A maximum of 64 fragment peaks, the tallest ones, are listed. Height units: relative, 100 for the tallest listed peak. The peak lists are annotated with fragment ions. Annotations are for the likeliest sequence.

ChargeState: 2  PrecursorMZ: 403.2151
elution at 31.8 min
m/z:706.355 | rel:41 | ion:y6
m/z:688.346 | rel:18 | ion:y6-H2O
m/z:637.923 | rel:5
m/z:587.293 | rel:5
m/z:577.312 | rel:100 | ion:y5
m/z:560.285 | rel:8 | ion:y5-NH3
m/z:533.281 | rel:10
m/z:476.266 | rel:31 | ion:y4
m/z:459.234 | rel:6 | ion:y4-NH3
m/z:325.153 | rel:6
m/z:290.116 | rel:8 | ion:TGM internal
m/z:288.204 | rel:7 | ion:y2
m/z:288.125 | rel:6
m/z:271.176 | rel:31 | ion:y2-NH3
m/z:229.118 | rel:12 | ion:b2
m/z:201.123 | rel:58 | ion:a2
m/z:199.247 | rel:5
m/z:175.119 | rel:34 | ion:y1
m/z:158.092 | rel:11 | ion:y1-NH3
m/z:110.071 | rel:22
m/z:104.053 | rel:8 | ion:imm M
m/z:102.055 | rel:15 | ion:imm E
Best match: VETGMLR, probability 99%
Modified residues: none; Elemental formula: C33H60N10O11S; Precursor mass error: -0.9 ppm; Share of listed intensity explained: 87%; From protein: Elongation factor 1-alpha (tef1a2, D4GWR0); Order taken from the database: G4-M5

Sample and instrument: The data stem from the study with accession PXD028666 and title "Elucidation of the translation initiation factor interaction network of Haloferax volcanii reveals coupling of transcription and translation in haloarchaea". The sample comes from Haloferax volcanii. Experimental condition: material: cytoplasmic extract, nickel affinity eluate; extract: His6-tag co-affinity isolation, tryptic digest. Peptides were generated by digestion with trypsin. Instrument: LTQ Orbitrap Velos (fragmentation by HCD).